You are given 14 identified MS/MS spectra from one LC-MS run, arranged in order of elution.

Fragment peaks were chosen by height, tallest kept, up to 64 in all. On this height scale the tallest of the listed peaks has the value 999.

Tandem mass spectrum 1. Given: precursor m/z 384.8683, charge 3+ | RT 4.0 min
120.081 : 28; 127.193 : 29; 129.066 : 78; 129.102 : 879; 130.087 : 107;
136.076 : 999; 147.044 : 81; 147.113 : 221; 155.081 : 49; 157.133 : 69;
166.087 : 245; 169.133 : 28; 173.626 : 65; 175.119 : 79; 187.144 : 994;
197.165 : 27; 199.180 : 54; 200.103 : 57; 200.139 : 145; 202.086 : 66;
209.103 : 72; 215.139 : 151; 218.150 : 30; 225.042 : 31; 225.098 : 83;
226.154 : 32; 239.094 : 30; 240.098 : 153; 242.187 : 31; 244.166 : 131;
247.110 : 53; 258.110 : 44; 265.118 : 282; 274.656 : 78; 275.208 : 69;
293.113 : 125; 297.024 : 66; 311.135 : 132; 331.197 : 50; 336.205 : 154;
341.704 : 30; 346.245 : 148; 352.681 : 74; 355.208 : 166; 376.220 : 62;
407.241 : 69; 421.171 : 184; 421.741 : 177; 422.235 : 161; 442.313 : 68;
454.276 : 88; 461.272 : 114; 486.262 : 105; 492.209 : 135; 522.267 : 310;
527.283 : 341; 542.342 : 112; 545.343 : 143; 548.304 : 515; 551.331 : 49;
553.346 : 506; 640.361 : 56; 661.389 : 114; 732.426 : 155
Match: YEQALSDAKK
Confidence in the match: 0.99
Ion assignments: {"y1": 147.113, "y2": 275.208, "y3": 346.245, "y3²⁺": 173.626, "y4": 461.272, "y5": 548.304, "y5²⁺": 274.656, "y6": 661.389, "y6²⁺": 331.197, "y7": 732.426, "b2": 293.113, "b3": 421.171, "b4": 492.209, "y1-H2O": 129.102, "y1-NH3": 130.087, "y8-H2O²⁺": 421.741, "y8-NH3²⁺": 422.235, "y9-H2O²⁺": 486.262, "a2": 265.118, "imm(Y)": 136.076}

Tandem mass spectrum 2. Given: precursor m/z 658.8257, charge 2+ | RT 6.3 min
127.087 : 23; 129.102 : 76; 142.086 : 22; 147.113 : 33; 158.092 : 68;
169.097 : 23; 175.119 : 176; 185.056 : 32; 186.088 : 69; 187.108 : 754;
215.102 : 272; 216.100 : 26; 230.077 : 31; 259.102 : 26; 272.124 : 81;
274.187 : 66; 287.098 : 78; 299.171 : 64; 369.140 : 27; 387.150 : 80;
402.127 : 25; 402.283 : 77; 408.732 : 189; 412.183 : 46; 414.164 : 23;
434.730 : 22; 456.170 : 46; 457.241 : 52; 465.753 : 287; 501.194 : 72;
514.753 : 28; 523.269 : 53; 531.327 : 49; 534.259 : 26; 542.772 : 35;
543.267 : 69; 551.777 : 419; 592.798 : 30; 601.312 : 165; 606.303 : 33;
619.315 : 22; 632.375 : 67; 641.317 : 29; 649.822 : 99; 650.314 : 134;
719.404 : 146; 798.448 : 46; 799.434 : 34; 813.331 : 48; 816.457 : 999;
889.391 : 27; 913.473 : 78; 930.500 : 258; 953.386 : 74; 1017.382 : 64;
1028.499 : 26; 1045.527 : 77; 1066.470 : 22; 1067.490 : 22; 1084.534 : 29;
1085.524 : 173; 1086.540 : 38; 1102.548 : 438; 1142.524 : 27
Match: DVGDNPSTEKVR
Confidence in the match: 0.99
Ion assignments: {"y1": 175.119, "y2": 274.187, "y3": 402.283, "y4": 531.327, "y5": 632.375, "y6": 719.404, "y7": 816.457, "y7²⁺": 408.732, "y8": 930.500, "y8²⁺": 465.753, "y9": 1045.527, "y9²⁺": 523.269, "y10": 1102.548, "y10²⁺": 551.777, "y11²⁺": 601.312, "b2": 215.102, "b3": 272.124, "b4": 387.150, "b5": 501.194, "b11": 1142.524, "y1-NH3": 158.092, "y7-H2O": 798.448, "y7-NH3": 799.434, "y8-NH3": 913.473, "y8-NH3²⁺": 457.241, "y9-NH3": 1028.499, "y9-NH3²⁺": 514.753, "y10-H2O": 1084.534, "y10-NH3": 1085.524, "y10-H2O²⁺": 542.772, "y10-NH3²⁺": 543.267, "y11-NH3²⁺": 592.798, "b4-H2O": 369.140, "a2": 187.108, "parent-H2O²⁺": 649.822, "parent-NH3²⁺": 650.314, "internal-DN": 230.077, "internal-GDN": 287.098, "internal-DNPS": 414.164}

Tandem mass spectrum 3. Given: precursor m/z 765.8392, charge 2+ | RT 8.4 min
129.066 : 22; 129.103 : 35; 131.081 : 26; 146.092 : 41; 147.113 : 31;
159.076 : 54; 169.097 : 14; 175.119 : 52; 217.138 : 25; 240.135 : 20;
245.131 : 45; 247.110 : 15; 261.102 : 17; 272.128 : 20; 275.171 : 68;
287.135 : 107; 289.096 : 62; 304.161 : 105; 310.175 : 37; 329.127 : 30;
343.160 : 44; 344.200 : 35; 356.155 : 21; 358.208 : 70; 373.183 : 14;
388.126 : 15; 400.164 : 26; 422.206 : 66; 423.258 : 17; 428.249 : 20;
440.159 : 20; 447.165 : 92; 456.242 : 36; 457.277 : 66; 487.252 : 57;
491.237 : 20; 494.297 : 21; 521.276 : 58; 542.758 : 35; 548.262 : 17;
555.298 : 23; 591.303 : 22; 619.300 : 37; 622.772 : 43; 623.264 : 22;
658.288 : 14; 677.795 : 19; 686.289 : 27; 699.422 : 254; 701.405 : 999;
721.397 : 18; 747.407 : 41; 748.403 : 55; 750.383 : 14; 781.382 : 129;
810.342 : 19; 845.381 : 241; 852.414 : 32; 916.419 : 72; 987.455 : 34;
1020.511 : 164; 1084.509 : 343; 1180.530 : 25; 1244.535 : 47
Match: SAQC[+57.0215]PAAPNM[+15.9949]PDGAK
Confidence in the match: 0.99
Ion assignments: {"y1": 147.113, "y3": 275.171, "y5": 487.252, "y8": 845.381, "y9": 916.419, "y10": 987.455, "y11": 1084.509, "y11²⁺": 542.758, "y12": 1244.535, "y12²⁺": 622.772, "b2": 159.076, "b3": 287.135, "b4": 447.165, "b7": 686.289, "y1-H2O": 129.103, "y8-CH4SO": 781.382, "y9-CH4SO": 852.414, "y11-CH4SO": 1020.511, "y13-H2O²⁺": 677.795, "a2": 131.081, "internal-PAA": 240.135, "internal-C[+57.0215]PA": 329.127, "internal-C[+57.0215]PAA": 400.164}

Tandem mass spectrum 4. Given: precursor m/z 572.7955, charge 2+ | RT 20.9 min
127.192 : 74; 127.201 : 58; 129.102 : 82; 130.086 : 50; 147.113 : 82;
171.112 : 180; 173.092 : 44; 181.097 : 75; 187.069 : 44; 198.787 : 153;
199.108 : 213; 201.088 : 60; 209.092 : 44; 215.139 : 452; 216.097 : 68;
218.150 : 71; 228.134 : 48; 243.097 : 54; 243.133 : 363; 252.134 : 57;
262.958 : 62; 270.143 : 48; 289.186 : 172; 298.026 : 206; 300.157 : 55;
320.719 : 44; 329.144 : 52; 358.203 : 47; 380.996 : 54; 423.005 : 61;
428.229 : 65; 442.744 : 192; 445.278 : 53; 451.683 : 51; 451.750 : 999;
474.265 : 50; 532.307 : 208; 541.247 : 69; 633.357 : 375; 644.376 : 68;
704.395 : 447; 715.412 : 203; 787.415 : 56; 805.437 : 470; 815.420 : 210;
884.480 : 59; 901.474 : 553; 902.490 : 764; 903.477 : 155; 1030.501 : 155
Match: [+42.0106]-AEPTATSGVAAK
Confidence in the match: 0.99
Ion assignments: {"y1": 147.113, "y2": 218.150, "y3": 289.186, "y5": 445.278, "y6": 532.307, "y7": 633.357, "y8": 704.395, "y9": 805.437, "y10": 902.490, "y10²⁺": 451.750, "b2": 243.097, "y1-H2O": 129.102, "y1-NH3": 130.086, "y10-H2O": 884.480, "y10-H2O²⁺": 442.744, "internal-VA": 171.112, "internal-TA": 173.092, "internal-PT-H2O": 181.097, "internal-PT": 199.108, "internal-GVA": 228.134, "internal-PTA-H2O": 252.134, "internal-PTA": 270.143}
Probable co-eluting peptide: IEGEAAVQQAK (2+, m/z 572.31): b2 243.133, b3 300.157, y4 474.265, y6 644.376, y7 715.412, y9 901.474

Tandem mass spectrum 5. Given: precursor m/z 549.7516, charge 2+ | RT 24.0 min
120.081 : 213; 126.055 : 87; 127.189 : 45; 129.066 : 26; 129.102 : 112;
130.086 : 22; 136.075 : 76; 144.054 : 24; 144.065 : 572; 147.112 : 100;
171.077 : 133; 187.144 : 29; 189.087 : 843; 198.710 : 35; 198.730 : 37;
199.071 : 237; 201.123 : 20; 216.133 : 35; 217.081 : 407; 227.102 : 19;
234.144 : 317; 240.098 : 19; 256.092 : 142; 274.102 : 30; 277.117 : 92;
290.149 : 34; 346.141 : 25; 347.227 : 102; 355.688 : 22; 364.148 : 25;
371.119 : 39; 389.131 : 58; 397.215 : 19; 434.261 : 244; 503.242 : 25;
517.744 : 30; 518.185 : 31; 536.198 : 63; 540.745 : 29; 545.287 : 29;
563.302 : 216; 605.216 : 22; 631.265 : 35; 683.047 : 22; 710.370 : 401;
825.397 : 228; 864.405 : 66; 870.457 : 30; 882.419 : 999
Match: ESGDFREMK
Confidence in the match: 0.85
Ion assignments: {"y1": 147.112, "y4": 563.302, "y5": 710.370, "y5²⁺": 355.688, "y6": 825.397, "y7": 882.419, "b2": 217.081, "b3": 274.102, "b4": 389.131, "b5": 536.198, "y1-H2O": 129.102, "y1-NH3": 130.086, "y4-H2O": 545.287, "y7-H2O": 864.405, "b2-H2O": 199.071, "b3-H2O": 256.092, "b4-H2O": 371.119, "b5-H2O": 518.185, "a2": 189.087, "parent-H2O²⁺": 540.745, "imm(F)": 120.081}

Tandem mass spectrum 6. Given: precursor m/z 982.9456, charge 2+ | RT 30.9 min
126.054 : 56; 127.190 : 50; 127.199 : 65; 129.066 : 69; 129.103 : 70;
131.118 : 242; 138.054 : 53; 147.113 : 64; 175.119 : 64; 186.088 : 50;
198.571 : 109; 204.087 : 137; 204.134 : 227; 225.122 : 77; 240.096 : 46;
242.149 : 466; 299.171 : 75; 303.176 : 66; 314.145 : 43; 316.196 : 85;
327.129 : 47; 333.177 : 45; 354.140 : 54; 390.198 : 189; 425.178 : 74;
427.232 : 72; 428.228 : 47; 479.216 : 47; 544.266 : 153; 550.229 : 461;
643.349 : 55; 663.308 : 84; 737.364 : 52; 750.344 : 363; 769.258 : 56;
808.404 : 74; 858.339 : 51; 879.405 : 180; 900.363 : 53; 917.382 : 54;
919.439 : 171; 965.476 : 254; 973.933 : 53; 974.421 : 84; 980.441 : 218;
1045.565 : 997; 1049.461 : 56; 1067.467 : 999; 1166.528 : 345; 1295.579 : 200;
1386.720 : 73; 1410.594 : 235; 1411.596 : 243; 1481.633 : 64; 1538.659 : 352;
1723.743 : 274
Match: LQGQGADEVSTESIC[+57.0215]GEGK
Confidence in the match: 0.99
Ion assignments: {"y1": 147.113, "y2": 204.134, "y3": 333.177, "y4": 390.198, "y5": 550.229, "y6": 663.308, "y7": 750.344, "y9": 980.441, "y10": 1067.467, "y11": 1166.528, "y12": 1295.579, "y13": 1410.594, "y14": 1481.633, "y15": 1538.659, "y17": 1723.743, "b2": 242.149, "b3": 299.171, "b4": 427.232, "y1-H2O": 129.103, "y10-H2O": 1049.461, "b2-NH3": 225.122, "parent-H2O²⁺": 973.933, "internal-GA": 129.066, "internal-QG": 186.088, "internal-QGQ": 314.145, "y13 13C": 1411.596}

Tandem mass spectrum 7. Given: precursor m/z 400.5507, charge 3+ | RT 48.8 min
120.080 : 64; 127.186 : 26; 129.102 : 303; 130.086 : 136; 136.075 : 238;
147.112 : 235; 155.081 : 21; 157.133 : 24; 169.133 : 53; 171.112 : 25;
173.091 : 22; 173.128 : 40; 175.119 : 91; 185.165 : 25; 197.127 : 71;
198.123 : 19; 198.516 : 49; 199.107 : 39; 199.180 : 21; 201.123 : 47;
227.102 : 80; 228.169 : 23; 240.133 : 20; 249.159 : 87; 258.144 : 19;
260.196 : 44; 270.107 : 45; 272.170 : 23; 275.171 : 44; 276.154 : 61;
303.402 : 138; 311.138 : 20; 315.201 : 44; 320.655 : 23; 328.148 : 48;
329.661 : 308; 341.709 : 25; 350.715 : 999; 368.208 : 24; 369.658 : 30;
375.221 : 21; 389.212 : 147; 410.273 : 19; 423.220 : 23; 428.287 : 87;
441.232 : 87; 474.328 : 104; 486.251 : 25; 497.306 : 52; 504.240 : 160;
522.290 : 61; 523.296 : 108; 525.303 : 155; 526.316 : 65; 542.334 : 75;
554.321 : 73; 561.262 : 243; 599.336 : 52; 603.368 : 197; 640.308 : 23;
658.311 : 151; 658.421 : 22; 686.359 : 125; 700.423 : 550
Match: KVSLNPGDGGGAK
Confidence in the match: 0.99
Ion assignments: {"y1": 147.112, "y3": 275.171, "y5": 389.212, "y6": 504.240, "y7": 561.262, "y8": 658.311, "y8²⁺": 329.661, "b2": 228.169, "b3": 315.201, "b4": 428.287, "b5": 542.334, "y1-H2O": 129.102, "y1-NH3": 130.086, "y2-NH3": 201.123, "y3-NH3": 258.144, "y8-H2O": 640.308, "y8-H2O²⁺": 320.655, "b4-H2O": 410.273, "b5-NH3": 525.303, "internal-PGD": 270.107}

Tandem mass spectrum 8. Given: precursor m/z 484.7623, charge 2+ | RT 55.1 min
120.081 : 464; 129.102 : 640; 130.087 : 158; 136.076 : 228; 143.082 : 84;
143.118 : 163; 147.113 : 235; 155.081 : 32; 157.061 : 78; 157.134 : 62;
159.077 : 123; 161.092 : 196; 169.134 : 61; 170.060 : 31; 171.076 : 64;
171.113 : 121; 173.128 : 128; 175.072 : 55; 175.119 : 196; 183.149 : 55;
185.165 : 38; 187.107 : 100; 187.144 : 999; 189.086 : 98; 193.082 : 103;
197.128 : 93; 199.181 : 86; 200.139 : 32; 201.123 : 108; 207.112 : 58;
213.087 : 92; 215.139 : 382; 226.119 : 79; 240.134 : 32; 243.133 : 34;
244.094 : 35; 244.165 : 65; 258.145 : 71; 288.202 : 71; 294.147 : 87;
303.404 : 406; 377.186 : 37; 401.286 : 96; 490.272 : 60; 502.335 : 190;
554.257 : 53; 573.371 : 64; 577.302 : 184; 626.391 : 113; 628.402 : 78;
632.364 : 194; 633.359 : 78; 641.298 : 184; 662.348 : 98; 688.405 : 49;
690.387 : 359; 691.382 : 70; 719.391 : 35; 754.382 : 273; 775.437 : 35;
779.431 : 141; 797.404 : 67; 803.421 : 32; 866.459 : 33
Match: TLLSLM[+15.9949]M[+15.9949]K
Confidence in the match: 0.99
Ion assignments: {"y1": 147.113, "y2": 294.147, "y4": 554.257, "y5": 641.298, "y6": 754.382, "b2": 215.139, "y1-H2O": 129.102, "y1-NH3": 130.087, "y3-CH4SO": 377.186, "y4-CH4SO": 490.272, "y5-CH4SO": 577.302, "y6-CH4SO": 690.387, "b2-H2O": 197.128, "a2": 187.144}
Probable co-eluting peptide: SM[+15.9949]KGAGTDDATLIR (3+, m/z 484.58): y1 175.119, y2 288.202, y3 401.286, y4 502.335, y5 573.371, y7 803.421

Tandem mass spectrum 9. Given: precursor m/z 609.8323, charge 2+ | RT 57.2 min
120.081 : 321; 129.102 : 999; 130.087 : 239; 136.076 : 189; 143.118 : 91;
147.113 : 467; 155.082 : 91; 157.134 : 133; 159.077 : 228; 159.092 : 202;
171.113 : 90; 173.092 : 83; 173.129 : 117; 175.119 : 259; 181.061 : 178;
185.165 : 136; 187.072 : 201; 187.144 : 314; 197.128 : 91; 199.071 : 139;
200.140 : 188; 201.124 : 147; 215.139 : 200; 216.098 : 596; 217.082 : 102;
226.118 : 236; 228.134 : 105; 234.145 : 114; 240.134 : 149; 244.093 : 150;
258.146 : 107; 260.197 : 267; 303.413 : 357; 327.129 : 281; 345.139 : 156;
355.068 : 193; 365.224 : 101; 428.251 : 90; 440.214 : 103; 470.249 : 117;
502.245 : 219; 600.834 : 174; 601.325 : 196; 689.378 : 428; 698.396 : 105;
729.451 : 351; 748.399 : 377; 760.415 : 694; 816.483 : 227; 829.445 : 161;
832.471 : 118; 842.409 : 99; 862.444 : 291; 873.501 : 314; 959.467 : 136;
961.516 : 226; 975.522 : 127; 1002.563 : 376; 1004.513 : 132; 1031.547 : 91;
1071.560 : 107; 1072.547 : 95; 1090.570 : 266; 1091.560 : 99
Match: KEESDVATVLK
Confidence in the match: 0.99
Ion assignments: {"y1": 147.113, "y2": 260.197, "y8": 832.471, "y9": 961.516, "y10": 1090.570, "b2": 258.146, "b9": 959.467, "b10": 1072.547, "y1-H2O": 129.102, "y1-NH3": 130.087, "b2-H2O": 240.134, "parent-H2O²⁺": 600.834, "parent-NH3²⁺": 601.325}

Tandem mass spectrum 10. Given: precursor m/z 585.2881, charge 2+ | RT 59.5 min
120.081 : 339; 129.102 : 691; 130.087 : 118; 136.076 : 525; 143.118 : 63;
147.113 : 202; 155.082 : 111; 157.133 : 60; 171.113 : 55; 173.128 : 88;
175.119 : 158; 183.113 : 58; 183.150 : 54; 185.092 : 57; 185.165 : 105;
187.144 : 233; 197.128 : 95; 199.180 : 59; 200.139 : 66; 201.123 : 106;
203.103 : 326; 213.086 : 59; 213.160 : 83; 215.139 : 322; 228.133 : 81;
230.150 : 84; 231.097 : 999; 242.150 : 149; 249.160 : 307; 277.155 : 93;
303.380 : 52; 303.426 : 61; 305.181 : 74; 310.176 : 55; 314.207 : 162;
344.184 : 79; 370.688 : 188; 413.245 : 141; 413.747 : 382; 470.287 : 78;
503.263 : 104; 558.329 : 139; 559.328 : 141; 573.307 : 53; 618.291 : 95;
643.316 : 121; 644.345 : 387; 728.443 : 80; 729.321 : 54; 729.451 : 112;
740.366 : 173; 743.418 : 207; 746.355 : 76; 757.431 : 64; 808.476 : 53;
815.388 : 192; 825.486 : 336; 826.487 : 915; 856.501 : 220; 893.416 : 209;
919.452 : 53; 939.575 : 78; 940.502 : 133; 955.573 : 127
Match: YLFQDGPAMK
Confidence in the match: 0.99
Ion assignments: {"y1": 147.113, "y5": 503.263, "y6": 618.291, "y7": 746.355, "y8": 893.416, "b2": 277.155, "y1-H2O": 129.102, "y1-NH3": 130.087, "y7-NH3": 729.321, "a2": 249.160, "imm(F)": 120.081, "imm(Y)": 136.076}

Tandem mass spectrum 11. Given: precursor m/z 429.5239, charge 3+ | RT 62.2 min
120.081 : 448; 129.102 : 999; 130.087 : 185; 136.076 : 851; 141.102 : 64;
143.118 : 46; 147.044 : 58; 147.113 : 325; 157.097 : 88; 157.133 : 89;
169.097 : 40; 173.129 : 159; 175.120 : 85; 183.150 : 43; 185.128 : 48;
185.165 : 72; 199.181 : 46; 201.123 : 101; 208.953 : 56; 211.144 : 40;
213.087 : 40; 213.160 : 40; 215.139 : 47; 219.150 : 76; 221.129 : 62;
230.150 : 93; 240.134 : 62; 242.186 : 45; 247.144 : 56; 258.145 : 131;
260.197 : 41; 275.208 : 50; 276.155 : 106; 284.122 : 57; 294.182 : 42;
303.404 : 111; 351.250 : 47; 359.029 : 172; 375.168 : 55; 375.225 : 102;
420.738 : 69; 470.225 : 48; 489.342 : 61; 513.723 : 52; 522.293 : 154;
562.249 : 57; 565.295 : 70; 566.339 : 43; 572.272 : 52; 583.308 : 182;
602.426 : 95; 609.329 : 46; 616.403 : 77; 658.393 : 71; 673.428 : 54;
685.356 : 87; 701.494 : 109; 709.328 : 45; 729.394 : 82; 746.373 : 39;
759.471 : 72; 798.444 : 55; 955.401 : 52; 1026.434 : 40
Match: YPADMHDYFK
Confidence in the match: 0.99
Ion assignments: {"y1": 147.113, "y2": 294.182, "y4": 572.272, "y5": 709.328, "y7": 955.401, "y8": 1026.434, "y8²⁺": 513.723, "y9²⁺": 562.249, "y9³⁺": 375.168, "y1-H2O": 129.102, "y1-NH3": 130.087, "internal-PAD": 284.122, "imm(F)": 120.081, "imm(Y)": 136.076}

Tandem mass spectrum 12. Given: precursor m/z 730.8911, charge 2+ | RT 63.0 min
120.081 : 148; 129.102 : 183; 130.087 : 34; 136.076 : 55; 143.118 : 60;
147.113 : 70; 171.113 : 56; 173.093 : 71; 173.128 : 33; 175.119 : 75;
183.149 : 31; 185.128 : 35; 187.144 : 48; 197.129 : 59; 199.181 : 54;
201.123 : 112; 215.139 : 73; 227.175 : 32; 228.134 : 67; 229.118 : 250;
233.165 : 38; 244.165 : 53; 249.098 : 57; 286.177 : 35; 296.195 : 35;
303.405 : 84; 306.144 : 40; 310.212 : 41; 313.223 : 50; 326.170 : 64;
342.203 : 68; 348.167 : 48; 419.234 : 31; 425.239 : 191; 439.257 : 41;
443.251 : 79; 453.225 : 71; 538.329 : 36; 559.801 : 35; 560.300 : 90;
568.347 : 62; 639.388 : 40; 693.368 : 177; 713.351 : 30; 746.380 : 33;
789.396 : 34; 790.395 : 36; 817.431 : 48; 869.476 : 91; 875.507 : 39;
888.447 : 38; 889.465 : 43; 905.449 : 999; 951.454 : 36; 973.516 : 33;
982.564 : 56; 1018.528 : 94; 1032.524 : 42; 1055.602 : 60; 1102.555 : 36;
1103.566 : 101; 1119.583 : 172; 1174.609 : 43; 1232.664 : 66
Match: VELTIPDYNLQR
Confidence in the match: 0.85
Competing matches: VELTLPDYNIQR 0.10
These differ only by I and L, which have the same mass.
Ion assignments for the leading candidate: {"y1": 175.119, "y5": 693.368, "y7": 905.449, "y7²⁺": 453.225, "y8": 1018.528, "y9": 1119.583, "y10": 1232.664, "b2": 229.118, "b3": 342.203, "b4": 443.251, "y9-NH3": 1102.555, "b4-H2O": 425.239, "b5-H2O": 538.329, "a2": 201.123, "internal-LT-CO": 187.144, "internal-LT-H2O": 197.129, "internal-LT": 215.139, "internal-NL": 228.134, "internal-IPD": 326.170, "imm(Y)": 136.076}

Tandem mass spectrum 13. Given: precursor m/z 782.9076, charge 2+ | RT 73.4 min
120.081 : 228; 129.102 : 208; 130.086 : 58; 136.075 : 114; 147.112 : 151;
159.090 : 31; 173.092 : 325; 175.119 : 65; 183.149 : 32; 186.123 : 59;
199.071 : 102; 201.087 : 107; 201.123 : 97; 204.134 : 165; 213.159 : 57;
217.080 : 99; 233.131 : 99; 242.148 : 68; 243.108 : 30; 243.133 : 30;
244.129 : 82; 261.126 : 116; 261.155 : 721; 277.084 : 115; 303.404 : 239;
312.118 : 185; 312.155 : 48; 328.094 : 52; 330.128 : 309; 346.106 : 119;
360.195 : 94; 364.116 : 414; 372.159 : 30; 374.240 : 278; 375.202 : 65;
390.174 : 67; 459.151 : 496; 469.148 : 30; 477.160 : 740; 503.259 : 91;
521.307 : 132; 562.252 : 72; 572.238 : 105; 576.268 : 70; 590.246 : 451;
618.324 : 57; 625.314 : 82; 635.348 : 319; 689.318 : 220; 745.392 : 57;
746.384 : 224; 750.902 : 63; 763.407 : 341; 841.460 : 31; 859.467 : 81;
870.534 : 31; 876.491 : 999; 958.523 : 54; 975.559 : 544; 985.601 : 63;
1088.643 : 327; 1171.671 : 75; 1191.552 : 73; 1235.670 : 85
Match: [+42.0106]-ASEM[+15.9949]LVLQNFIGGK
Confidence in the match: 0.99
Ion assignments: {"y1": 147.112, "y2": 204.134, "y3": 261.155, "y4": 374.240, "y5": 521.307, "y6": 635.348, "y7": 763.407, "y8": 876.491, "y9": 975.559, "y10": 1088.643, "y11": 1235.670, "b2": 201.087, "b3": 330.128, "b4": 477.160, "b5": 590.246, "b6": 689.318, "y1-H2O": 129.102, "y1-NH3": 130.086, "y2-H2O": 186.123, "y3-NH3": 244.129, "y6-NH3": 618.324, "y7-NH3": 746.384, "y8-NH3": 859.467, "b3-H2O": 312.118, "b4-H2O": 459.151, "b5-H2O": 572.238, "b6-CH4SO": 625.314, "a2": 173.092, "a5": 562.252, "parent-CH4SO²⁺": 750.902, "internal-SE-H2O": 199.071, "internal-LV": 213.159, "internal-SE": 217.080, "internal-M[+15.9949]L-CO": 233.131, "internal-LQ": 242.148, "internal-QN": 243.108, "internal-M[+15.9949]L": 261.126, "internal-EM[+15.9949]": 277.084, "internal-SEM[+15.9949]-H2O": 346.106, "internal-M[+15.9949]LV": 360.195, "internal-SEM[+15.9949]": 364.116, "internal-NFI": 375.202, "internal-QNF": 390.174, "internal-LQNF": 503.259, "imm(F)": 120.081}

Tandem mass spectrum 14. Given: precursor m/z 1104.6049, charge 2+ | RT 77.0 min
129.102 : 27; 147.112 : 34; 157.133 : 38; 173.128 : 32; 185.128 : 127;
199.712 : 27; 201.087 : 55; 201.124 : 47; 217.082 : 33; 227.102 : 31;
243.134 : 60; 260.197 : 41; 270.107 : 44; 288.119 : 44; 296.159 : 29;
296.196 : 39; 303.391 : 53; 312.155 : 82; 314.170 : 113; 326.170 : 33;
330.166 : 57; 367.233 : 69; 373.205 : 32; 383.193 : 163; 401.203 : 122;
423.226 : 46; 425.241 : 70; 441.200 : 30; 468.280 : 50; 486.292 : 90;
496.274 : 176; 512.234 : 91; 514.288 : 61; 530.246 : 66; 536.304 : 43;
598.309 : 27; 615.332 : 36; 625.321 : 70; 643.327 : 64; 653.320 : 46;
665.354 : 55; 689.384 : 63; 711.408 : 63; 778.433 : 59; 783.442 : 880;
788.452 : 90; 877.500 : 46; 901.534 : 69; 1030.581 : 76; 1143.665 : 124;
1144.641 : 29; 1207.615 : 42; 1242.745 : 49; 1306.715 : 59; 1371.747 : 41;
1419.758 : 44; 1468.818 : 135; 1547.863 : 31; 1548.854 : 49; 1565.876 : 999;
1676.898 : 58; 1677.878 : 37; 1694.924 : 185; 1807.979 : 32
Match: LAESIEPPEVLEIVNSEVLK
Confidence in the match: 0.99
Ion assignments: {"y1": 147.112, "y2": 260.197, "y6": 689.384, "y7": 788.452, "y8": 901.534, "y9": 1030.581, "y10": 1143.665, "y11": 1242.745, "y13": 1468.818, "y14": 1565.876, "y14²⁺": 783.442, "y15": 1694.924, "y16": 1807.979, "b2": 185.128, "b3": 314.170, "b4": 401.203, "b5": 514.288, "b6": 643.327, "y1-H2O": 129.102, "y14-H2O": 1547.863, "y14-NH3": 1548.854, "y15-H2O": 1676.898, "y15-NH3": 1677.878, "b3-H2O": 296.159, "b4-H2O": 383.193, "b5-H2O": 496.274, "b6-H2O": 625.321, "a2": 157.133, "a4": 373.205, "a5": 486.292, "a6": 615.332, "internal-SI-CO": 173.128, "internal-AE": 201.087, "internal-SI": 201.124, "internal-ES": 217.082, "internal-EP": 227.102, "internal-IE": 243.134, "internal-AES-H2O": 270.107, "internal-AES": 288.119, "internal-ESI-H2O": 312.155, "internal-PEV": 326.170, "internal-ESI": 330.166, "internal-PPEV": 423.226, "internal-PPEVL": 536.304, "internal-PPEVLE": 665.354}

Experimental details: Enzymatic digestion was performed using trypsin. Fragmentation was done with HCD.